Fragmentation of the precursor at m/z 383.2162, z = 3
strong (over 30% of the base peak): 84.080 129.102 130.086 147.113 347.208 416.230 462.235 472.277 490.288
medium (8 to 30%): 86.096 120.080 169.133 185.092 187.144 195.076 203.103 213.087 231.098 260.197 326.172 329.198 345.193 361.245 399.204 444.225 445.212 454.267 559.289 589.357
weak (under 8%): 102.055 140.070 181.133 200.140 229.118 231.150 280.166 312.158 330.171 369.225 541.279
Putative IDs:
1. KAFDPVETIK (0.99)
Elemental formula: C53H86N12O16; Monoisotopic mass: 1146.6285 Da; Precursor mass error: -1.5 ppm; Order not fixed by the main ion series: K1-A2
Fragment matches: Imm-K-NH3 at 84.080 | Imm-L/I at 86.096 | Imm-E at 102.055 | Imm-F at 120.080 | y1-H2O at 129.102 | y1-NH3 at 130.086 | y1 at 147.113 | DP-CO internal at 185.092 | b2 at 200.140 | ET-CO internal at 203.103 | DP internal at 213.087 | VE internal at 229.118 | ET internal at 231.098 | y2 at 260.197 | DPV internal at 312.158 | PVE internal at 326.172 | b3-H2O at 329.198 | b3 at 347.208 | y3 at 361.245 | b4-H2O at 444.225 | b4-NH3 at 445.212 | b4 at 462.235 | y4-H2O at 472.277 | y4 at 490.288 | b5-H2O at 541.279 | b5 at 559.289 | y5 at 589.357

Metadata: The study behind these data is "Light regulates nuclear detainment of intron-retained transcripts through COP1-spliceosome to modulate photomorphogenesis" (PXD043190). Species: Arabidopsis thaliana. Experimental condition: genotype: DCS1 overexpression (YFP tag); treatment: immunoprecipitation bait DCS1 (YFP tag). The protein sample was treated with trypsin for digestion. Which instrument and fragmentation? Orbitrap Fusion and HCD.